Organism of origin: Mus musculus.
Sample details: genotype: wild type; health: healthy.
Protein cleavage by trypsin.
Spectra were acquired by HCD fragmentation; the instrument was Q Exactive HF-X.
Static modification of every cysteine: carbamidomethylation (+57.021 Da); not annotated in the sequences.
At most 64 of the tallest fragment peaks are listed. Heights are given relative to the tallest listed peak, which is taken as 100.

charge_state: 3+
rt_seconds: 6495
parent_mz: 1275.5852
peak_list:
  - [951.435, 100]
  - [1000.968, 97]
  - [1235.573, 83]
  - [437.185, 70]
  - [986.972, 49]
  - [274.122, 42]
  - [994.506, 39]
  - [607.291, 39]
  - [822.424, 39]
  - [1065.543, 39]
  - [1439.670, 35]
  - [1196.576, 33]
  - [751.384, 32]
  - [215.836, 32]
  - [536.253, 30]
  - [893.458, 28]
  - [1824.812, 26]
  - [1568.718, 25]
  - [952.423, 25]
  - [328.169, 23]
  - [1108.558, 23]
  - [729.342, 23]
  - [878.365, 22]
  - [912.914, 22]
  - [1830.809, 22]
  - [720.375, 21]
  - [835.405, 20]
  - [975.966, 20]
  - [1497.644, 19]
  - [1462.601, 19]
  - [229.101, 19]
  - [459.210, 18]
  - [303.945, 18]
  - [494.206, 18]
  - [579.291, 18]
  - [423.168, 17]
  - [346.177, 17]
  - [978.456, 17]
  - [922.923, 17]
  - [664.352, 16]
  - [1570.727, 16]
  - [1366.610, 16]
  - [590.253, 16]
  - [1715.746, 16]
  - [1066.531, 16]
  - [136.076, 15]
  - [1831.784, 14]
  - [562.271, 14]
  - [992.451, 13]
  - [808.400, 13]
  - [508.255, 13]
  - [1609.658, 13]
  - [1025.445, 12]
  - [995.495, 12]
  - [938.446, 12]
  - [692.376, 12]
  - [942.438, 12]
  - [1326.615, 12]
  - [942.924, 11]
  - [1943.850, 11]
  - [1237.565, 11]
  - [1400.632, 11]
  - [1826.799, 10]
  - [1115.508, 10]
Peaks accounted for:
- y8, 878.365
- y9 +F, 1025.445
- y11 +PL, 1235.573
- y12 +M, 1366.610
- y13 +M, 1497.644
- y16 +PMV, 1824.812
- y16++, 912.914
- b9, 938.446
- b11 +GI, 1108.558
- b14++ +YEG, 729.342
- b17++ +ICN, 922.923
- b18++ +G, 951.435
- b19++ +V, 1000.968
- b14-H2O, 1439.670
- b18-H2O++, 942.438
- b18-NH3++, 942.924
- b19-NH3++, 992.451
- b34-H2O++, 1830.809
- internal VPM, 328.169
- internal PMVM, 459.210
- internal PMVMM, 590.253
- immonium Y, 136.076
Peptide call: AFITHSGSHGIYEGICNGVPMVMMPLFGDQMDNAK [90%]
Bond coverage: 11 of 34
Observed mass: 3823.734 Da
Residues the ladder does not order: A1-H9, G10-I11, Y12-G14, I15-N17, P20-V22, P25-L26, G28-K35
Probable second peptide in the scan: LCYVALDFEQEMATAASSSSLEK, charge 2, m/z 1275.60; its peaks: b2 274.122, b3 437.185, b4 536.253, b5 607.291, b6 720.375, y8 808.400, b7 835.405, y15 1568.718